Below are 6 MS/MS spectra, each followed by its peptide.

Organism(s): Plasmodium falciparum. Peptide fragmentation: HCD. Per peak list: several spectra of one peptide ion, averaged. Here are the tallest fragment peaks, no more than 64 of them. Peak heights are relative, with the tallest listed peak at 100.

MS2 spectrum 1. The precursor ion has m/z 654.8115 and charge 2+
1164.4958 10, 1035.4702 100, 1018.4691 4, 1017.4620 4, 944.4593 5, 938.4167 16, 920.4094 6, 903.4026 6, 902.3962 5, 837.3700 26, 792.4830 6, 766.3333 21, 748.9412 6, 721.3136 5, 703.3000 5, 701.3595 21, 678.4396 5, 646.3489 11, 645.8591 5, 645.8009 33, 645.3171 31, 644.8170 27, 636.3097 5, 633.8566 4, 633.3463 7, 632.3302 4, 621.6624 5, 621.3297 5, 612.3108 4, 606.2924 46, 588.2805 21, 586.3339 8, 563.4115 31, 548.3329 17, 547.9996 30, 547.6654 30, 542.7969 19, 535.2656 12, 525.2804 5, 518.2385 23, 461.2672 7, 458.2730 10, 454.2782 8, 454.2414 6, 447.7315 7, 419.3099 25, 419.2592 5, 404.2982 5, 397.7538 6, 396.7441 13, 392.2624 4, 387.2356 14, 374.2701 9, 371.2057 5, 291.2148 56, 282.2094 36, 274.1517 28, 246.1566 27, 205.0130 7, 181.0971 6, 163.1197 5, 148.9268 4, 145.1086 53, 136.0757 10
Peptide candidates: {"(+144.10)-EPTAC(+57.02)ASIC(+57.02)R": "99%"}
Peak annotations: 535.2656 [y4], 766.3333 [y6 +C(+57.02)A], 837.3700 [y7 +A], 938.4167 [y8 +T], 1035.4702 [y9 +P], 518.2385 [y9++], 274.1517 [b1 +(+144.10)-E], 371.2057 [b2 +P], 920.4094 [y8-H2O], 1017.4620 [y9-H2O], 454.2414 [b3-H2O], 525.2804 [b4-H2O], 246.1566 [a1], 645.8009 [precursor-H2O++], 145.1086 [cleaved tag], 1018.4691 [y9-H2O 13C]

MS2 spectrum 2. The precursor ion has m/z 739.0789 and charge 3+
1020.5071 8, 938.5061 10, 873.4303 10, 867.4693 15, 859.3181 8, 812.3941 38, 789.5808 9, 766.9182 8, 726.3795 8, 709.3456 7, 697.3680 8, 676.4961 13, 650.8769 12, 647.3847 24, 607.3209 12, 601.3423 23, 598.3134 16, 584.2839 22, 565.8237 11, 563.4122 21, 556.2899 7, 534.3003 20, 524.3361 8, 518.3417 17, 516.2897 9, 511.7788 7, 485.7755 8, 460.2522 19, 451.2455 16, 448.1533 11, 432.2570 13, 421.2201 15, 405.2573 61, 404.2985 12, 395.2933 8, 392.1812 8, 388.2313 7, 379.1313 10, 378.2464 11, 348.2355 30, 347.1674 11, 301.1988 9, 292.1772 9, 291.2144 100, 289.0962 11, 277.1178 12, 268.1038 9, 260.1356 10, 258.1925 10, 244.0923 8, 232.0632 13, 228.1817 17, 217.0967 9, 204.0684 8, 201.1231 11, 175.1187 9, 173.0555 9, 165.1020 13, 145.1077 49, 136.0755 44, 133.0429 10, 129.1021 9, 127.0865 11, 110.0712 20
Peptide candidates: {"(+144.10)-FEYLDIQDEELLK(+144.10)K(+144.10)": "99%"}
Peak annotations: 291.2144 [y1 +K(+144.10)], 563.4122 [y2 +K(+144.10)], 676.4961 [y3 +L], 789.5808 [y4 +L], 395.2933 [y4++], 524.3361 [y6++ +EE], 292.1772 [b1 +(+144.10)-F], 421.2201 [b2 +E], 584.2839 [b3 +Y], 697.3680 [b4 +L], 812.3941 [b5 +D], 556.2899 [a3], 392.1812 [int. YLD], 136.0755 [immonium Y], 145.1077 [cleaved tag]

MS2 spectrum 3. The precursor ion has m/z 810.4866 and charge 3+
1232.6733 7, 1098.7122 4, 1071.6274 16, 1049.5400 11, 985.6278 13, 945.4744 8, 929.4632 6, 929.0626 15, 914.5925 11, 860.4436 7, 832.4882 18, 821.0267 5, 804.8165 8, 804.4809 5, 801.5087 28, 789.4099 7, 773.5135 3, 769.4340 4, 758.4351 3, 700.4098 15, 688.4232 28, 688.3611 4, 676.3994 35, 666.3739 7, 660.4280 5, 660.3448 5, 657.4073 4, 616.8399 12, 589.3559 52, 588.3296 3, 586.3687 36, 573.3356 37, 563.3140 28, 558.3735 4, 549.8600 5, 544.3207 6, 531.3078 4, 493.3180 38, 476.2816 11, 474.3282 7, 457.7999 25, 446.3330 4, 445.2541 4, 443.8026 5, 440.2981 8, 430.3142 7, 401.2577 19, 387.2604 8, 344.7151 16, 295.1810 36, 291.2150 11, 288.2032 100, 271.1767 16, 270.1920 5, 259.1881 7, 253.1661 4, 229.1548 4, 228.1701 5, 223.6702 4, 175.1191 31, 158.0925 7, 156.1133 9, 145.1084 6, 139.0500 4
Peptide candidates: {"(+144.10)-GK(+144.10)DVIIALVGNK(+144.10)TDLGDLR": "99%"}
Peak annotations: 175.1191 [y1 +R], 288.2032 [y2 +L], 573.3356 [y5 +LGD], 688.3611 [y6 +D], 789.4099 [y7 +T], 531.3078 [y8++ +K(+144.10)], 588.3296 [y9++ +N], 1232.6733 [y10 +G], 616.8399 [y10++], 666.3739 [y11++ +V], 758.4351 [y13++ +AL], 474.3282 [b2 +(+144.10)-GK(+144.10)], 589.3559 [b3 +D], 295.1810 [b3++], 688.4232 [b4 +V], 344.7151 [b4++], 801.5087 [b5 +I], 401.2577 [b5++], 914.5925 [b6 +I], 457.7999 [b6++], 985.6278 [b7 +A], 493.3180 [b7++], 1098.7122 [b8 +L], 549.8600 [b8++], 821.0267 [b12++], 929.0626 [b14++ +TD], 1071.6274 [b17++ +LGD], 158.0925 [y1-NH3], 270.1920 [y2-H2O], 271.1767 [y2-NH3], 229.1548 [b2-NH3++], 446.3330 [a2], 660.4280 [a4], 773.5135 [a5], 804.4809 [precursor-H2O+++], 804.8165 [precursor-NH3+++], 145.1084 [cleaved tag]

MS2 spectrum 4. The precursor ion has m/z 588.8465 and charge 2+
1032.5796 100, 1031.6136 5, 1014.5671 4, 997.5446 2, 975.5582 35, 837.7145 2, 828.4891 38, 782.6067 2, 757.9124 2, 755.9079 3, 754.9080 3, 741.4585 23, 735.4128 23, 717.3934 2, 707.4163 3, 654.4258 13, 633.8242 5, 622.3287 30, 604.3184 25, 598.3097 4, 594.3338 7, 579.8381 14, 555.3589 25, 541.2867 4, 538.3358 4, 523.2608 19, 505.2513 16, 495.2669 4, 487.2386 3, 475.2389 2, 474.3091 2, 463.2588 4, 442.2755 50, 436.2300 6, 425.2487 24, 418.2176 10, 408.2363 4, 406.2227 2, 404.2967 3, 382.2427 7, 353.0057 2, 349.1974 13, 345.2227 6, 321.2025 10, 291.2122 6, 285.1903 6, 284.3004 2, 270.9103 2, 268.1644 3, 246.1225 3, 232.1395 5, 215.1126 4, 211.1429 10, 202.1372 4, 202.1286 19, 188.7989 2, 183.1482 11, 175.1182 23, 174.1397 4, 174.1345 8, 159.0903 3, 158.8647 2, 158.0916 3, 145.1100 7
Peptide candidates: {"(+144.10)-GFSSVIPLGR": "99%"}
Peak annotations: 175.1182 [y1 +R], 232.1395 [y2 +G], 345.2227 [y3 +L], 442.2755 [y4 +P], 555.3589 [y5 +I], 654.4258 [y6 +V], 741.4585 [y7 +S], 828.4891 [y8 +S], 975.5582 [y9 +F], 202.1286 [b1 +(+144.10)-G], 349.1974 [b2 +F], 436.2300 [b3 +S], 523.2608 [b4 +S], 622.3287 [b5 +V], 735.4128 [b6 +I], 158.0916 [y1-NH3], 215.1126 [y2-NH3], 425.2487 [y4-NH3], 538.3358 [y5-NH3], 418.2176 [b3-H2O], 505.2513 [b4-H2O], 604.3184 [b5-H2O], 174.1345 [a1], 321.2025 [a2], 408.2363 [a3], 495.2669 [a4], 594.3338 [a5], 707.4163 [a6], 579.8381 [precursor-H2O++], 183.1482 [int. IP-CO], 211.1429 [int. IP], 268.1644 [int. PLG], 145.1100 [cleaved tag]

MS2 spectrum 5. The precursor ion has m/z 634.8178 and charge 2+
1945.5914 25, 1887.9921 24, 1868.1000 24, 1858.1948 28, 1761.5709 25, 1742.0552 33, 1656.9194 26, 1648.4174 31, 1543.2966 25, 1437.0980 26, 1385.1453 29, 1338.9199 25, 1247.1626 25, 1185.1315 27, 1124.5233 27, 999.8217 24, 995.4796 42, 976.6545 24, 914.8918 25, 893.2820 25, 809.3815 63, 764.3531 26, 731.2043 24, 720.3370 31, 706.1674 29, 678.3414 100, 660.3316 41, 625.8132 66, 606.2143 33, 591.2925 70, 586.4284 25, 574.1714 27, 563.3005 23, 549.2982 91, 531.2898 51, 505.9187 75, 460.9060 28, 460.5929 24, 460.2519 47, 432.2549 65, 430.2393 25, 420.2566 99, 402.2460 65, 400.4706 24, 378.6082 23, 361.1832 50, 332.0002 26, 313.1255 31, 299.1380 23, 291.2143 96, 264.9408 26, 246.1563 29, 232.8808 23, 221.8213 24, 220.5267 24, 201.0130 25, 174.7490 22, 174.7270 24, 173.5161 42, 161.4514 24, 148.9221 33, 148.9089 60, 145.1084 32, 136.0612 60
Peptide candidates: {"(+144.10)-ESVMEEEK(+144.10)": "99%"}
Peak annotations: 291.2143 [y1 +K(+144.10)], 420.2566 [y2 +E], 549.2982 [y3 +E], 678.3414 [y4 +E], 809.3815 [y5 +M], 995.4796 [y7 +SV], 361.1832 [b2 +(+144.10)-ES], 460.2519 [b3 +V], 591.2925 [b4 +M], 720.3370 [b5 +E], 402.2460 [y2-H2O], 531.2898 [y3-H2O], 660.3316 [y4-H2O], 246.1563 [a1], 432.2549 [a3], 563.3005 [a4], 625.8132 [precursor-H2O++], 145.1084 [cleaved tag]

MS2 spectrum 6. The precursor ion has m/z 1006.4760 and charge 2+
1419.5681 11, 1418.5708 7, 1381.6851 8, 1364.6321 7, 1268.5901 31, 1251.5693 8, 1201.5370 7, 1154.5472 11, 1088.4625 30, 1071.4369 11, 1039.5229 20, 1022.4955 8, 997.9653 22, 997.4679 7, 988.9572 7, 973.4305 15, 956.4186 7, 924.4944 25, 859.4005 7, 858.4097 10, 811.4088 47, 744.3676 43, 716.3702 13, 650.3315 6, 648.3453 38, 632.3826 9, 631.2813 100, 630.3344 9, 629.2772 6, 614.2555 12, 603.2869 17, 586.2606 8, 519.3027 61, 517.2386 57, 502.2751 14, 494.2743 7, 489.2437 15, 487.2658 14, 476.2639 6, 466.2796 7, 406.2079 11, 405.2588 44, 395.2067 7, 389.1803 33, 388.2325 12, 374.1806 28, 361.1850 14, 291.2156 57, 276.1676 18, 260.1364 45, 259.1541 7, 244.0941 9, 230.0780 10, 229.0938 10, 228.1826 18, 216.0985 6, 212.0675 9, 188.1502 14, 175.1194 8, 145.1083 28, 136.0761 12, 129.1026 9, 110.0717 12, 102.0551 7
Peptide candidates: {"(+144.10)-DEQNINDDIYENNK(+144.10)": "99%"}
Peak annotations: 291.2156 [y1 +K(+144.10)], 405.2588 [y2 +N], 519.3027 [y3 +N], 648.3453 [y4 +E], 811.4088 [y5 +Y], 924.4944 [y6 +I], 1039.5229 [y7 +D], 1154.5472 [y8 +D], 1268.5901 [y9 +N], 1381.6851 [y10 +I], 260.1364 [b1 +(+144.10)-D], 389.1803 [b2 +E], 517.2386 [b3 +Q], 631.2813 [b4 +N], 744.3676 [b5 +I], 858.4097 [b6 +N], 973.4305 [b7 +D], 1088.4625 [b8 +D], 388.2325 [y2-NH3], 502.2751 [y3-NH3], 630.3344 [y4-H2O], 1022.4955 [y7-NH3], 1251.5693 [y9-NH3], 614.2555 [b4-NH3], 956.4186 [b7-NH3], 1071.4369 [b8-NH3], 361.1850 [a2], 489.2437 [a3], 603.2869 [a4], 716.3702 [a5], 997.4679 [precursor-H2O++], 997.9653 [precursor-NH3++], 216.0985 [int. EN-CO], 229.0938 [int. NN], 230.0780 [int. ND], 244.0941 [int. EN], 102.0551 [immonium E], 136.0761 [immonium Y], 145.1083 [cleaved tag], 859.4005 [b6 13C]